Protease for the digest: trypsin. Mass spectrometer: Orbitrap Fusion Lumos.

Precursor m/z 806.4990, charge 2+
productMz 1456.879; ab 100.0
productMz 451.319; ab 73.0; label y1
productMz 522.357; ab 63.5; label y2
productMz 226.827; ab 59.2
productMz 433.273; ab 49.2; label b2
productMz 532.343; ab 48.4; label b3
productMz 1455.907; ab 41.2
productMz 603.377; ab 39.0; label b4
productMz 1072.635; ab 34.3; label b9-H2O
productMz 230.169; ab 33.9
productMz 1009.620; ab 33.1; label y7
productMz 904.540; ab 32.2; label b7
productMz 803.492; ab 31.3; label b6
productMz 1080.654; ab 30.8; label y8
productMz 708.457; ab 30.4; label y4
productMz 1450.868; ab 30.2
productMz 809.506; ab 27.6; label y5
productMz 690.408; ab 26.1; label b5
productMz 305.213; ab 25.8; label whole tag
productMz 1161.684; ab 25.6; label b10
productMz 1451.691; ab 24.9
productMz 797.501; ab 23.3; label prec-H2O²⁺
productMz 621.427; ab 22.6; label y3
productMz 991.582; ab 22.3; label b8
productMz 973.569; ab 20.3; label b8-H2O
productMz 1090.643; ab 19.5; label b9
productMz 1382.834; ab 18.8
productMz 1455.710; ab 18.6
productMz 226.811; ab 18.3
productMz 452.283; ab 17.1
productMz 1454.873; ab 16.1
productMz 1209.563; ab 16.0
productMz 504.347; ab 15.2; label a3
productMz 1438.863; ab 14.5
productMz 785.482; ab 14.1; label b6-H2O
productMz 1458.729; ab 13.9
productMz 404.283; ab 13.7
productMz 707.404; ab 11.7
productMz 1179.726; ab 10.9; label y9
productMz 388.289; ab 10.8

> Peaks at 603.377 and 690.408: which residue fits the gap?
The two peaks differ by 87.031; this matches serine (S), residue mass 87.032.

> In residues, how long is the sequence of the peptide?
Its length is 11 residues.

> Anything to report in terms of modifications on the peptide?
Affirmative: a TMTpro tag on the N-terminus and a TMTpro tag on K11.

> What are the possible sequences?
(tmtpro)-GAVASLTSVAK(tmtpro)
Reliability: 0.99